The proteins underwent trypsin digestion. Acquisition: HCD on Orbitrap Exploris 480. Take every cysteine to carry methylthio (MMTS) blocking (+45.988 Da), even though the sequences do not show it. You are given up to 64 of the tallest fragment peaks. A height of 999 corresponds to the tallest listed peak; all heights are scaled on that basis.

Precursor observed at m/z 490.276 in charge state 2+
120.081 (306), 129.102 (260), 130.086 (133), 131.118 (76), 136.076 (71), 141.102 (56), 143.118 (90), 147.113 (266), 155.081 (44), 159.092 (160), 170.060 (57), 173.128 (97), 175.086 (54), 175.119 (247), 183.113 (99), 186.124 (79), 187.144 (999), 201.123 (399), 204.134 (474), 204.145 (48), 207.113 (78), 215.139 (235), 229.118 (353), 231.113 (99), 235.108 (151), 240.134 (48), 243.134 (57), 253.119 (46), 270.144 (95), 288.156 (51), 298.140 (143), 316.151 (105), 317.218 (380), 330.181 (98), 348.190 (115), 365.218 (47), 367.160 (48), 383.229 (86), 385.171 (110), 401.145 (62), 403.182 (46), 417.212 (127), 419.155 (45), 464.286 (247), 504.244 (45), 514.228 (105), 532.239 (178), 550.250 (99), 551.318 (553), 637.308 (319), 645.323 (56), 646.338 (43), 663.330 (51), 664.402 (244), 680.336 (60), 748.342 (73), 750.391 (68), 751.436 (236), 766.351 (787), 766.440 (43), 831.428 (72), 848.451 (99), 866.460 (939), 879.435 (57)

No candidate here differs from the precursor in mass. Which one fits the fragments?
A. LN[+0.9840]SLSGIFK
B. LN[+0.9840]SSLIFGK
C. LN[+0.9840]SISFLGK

C, sequence LN[+0.9840]SISFLGK.

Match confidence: 99%
Ions assigned: 120.08 immonium F | 129.10 y1-H2O | 130.09 y1-NH3 | 147.11 y1 | 186.12 y2-H2O | 201.12 a2 | 204.13 y2 | 207.11 SF-CO internal | 229.12 b2 | 235.11 SF internal | 288.16 a3 | 298.14 b3-H2O | 316.15 b3 | 317.22 y3 | 330.18 ISF-H2O internal | 348.19 ISF internal | 403.18 N[+0.9840]SIS internal | 464.29 y4 | 551.32 y5 | 645.32 b6-H2O | 663.33 b6 | 664.40 y6 | 751.44 y7 | 848.45 y8-H2O | 866.46 y8